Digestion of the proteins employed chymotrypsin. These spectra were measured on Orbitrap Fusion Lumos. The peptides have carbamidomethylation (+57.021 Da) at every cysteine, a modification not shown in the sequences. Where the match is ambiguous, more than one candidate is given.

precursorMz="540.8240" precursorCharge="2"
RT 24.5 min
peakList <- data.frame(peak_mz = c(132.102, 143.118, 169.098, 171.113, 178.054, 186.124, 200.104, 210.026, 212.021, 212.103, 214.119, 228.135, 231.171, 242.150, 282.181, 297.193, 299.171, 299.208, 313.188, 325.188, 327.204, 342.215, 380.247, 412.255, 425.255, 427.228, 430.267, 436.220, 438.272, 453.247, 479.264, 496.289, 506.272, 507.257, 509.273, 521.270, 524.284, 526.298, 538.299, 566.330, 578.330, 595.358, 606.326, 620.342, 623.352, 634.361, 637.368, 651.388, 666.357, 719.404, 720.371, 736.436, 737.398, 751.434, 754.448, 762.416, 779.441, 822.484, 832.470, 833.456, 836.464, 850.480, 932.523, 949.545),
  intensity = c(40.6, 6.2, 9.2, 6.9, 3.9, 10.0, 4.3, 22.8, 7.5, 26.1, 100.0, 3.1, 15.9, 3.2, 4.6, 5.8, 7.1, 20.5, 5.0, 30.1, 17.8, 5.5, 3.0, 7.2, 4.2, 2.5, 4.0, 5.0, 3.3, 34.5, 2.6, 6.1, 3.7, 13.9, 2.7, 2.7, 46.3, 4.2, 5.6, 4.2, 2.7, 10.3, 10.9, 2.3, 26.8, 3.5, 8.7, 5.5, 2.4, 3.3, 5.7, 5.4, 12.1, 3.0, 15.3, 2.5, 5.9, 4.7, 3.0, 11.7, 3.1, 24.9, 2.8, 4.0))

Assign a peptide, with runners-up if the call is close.
GGVLPNIQAVL
ID confidence: 99%

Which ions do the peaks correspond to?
{"b3": 214.119, "int(PNIQA)": 524.284, "y1": 132.102, "int(PNIQ)": 453.247, "int(LPN)": 325.188, "int(PNIQAV)": 623.352, "b9": 850.480, "a4": 299.208, "b4": 327.204, "y2": 231.171, "y7": 754.448, "b9-NH3": 833.456, "a3": 186.124, "y4-H2O": 412.255, "int(QAV)": 299.171, "b8": 779.441, "b6": 538.299, "b7": 651.388, "int(IQA)": 313.188, "a9": 822.484, "b10": 949.545, "y4": 430.267, "b7-NH3": 634.361, "int(LPNI)": 438.272, "b9-H2O": 832.470, "b10-NH3": 932.523, "b6-NH3": 521.270, "b8-NH3": 762.416, "int(NIQA)": 427.228}

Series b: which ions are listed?
b3, b4, b6, b7, b8, b9 and b10.

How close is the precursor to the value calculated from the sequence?
Calculated m/z 540.8242 implies an error of -0.4 ppm.

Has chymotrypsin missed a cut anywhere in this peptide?
No site was missed.